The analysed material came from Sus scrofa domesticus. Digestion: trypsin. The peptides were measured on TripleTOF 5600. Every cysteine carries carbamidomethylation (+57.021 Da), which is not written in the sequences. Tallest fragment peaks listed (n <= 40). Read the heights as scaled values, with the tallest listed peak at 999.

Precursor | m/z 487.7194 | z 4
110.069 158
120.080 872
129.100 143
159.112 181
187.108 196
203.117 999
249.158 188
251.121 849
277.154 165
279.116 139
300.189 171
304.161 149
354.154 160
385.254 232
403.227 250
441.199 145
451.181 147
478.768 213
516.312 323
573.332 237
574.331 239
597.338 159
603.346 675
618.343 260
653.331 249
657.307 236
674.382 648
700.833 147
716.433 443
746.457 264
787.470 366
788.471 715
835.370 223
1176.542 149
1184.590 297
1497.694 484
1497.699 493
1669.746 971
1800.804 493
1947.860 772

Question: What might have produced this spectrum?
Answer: FMGDPSHEYEHTELQK
Estimated confidence: 0.99

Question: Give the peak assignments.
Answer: imm(H) = 110.07; imm(F) = 120.08; a2 = 251.12; b2 = 279.12; b8++ = 451.18; y5 = 618.34; y10++ = 657.31; y11++ = 700.83; y14++ = 835.37; y9 = 1176.54; y12 = 1497.70; y14 = 1669.75; y15 = 1800.80; p = 1947.86

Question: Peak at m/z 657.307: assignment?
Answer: The annotation at m/z 657.307 is y10++, which stands for the last 10 residues (HEYEHTELQK), charge 2+.

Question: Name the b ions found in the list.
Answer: b2 and b8.

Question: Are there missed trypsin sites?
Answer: The peptide contains none.

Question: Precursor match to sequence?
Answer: By calculation the m/z is 487.7190, which means an error of +0.8 ppm.